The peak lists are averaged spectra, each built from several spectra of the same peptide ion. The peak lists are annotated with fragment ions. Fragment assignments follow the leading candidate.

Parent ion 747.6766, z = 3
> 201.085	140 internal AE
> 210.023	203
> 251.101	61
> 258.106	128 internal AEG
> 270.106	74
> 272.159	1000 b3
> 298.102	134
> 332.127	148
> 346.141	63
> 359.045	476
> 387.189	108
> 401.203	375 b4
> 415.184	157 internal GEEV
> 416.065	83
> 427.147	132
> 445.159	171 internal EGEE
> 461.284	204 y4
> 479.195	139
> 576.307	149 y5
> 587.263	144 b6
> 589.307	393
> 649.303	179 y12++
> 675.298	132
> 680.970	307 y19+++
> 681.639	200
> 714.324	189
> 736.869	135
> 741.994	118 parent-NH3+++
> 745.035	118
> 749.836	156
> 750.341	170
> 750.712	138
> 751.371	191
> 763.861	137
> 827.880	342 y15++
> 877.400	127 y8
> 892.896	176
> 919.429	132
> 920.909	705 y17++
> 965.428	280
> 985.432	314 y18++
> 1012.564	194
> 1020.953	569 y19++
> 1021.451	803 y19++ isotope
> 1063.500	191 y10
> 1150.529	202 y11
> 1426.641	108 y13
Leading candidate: SLAEGEEVEFSVSEGDDGRTK, 99%
Modified residues: none | Molecular formula: C92H145N25O40 | Theoretical neutral mass: 2240.0081 Da | Share of listed intensity explained: 60% | Order not shown by the fragments: S1-L2, G5-E6, E7-V8, V12-S13, E14-D16, G18-K21

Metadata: Source species: Zea mays. Fragmentation was carried out by CID.